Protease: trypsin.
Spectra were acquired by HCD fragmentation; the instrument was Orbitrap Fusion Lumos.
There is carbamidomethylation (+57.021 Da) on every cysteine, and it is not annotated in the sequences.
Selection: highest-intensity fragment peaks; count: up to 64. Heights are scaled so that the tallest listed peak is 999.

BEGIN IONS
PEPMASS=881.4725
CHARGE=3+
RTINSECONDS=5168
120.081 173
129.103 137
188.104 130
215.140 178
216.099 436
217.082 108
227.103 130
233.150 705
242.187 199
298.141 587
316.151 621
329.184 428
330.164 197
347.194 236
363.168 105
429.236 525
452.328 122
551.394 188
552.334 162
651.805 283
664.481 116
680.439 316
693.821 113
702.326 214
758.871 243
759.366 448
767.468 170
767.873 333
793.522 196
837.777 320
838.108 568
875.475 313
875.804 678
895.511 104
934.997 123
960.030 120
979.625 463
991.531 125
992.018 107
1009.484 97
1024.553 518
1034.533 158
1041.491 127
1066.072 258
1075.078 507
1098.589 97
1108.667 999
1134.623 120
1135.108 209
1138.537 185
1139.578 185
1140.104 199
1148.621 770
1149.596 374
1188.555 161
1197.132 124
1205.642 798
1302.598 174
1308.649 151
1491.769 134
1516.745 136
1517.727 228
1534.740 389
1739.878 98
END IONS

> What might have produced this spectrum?
* DTVIKPLLVEPEGIEREETFNTL (99%)

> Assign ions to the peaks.
233.150 is y2 | 347.194 is y3 | 1138.537 is y9 | 1308.649 is y11 | 1534.740 is y13 | 767.873 is y13^2+ | 217.082 is b2 | 316.151 is b3 | 429.236 is b4 | 767.468 is b7 | 979.625 is b9 | 1108.667 is b10 | 895.511 is b16^2+ | 960.030 is b17^2+ | 1024.553 is b18^2+ | 1075.078 is b19^2+ | 1148.621 is b20^2+ | 1205.642 is b21^2+ | 215.140 is y2-H2O | 329.184 is y3-H2O | 330.164 is y3-NH3 | 1516.745 is y13-H2O | 1517.727 is y13-NH3 | 758.871 is y13-H2O^2+ | 759.366 is y13-NH3^2+ | 1034.533 is y18-H2O^2+ | 1098.589 is y19-H2O^2+ | 298.141 is b3-H2O | 1066.072 is b19-H2O^2+ | 1140.104 is b20-NH3^2+ | 875.475 is parent-H2O^3+ | 875.804 is parent-NH3^3+ | 188.104 is int NT-CO | 216.099 is int NT | 227.103 is int EP | 242.187 is int IK | 363.168 is int TFN | 452.328 is int IKPL | 120.081 is Imm-F

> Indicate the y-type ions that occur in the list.
y2, y3, y9, y11 and y13.

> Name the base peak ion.
m/z 1108.667 is labelled b10, which refers to the first 10 residues (DTVIKPLLVE), charge 1+.

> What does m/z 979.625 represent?
For m/z 979.625, the assignment is b9: the first 9 residues (DTVIKPLLV), charge 1+.

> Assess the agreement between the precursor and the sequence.
m/z (calc) = 881.4690; error = +4.0 ppm.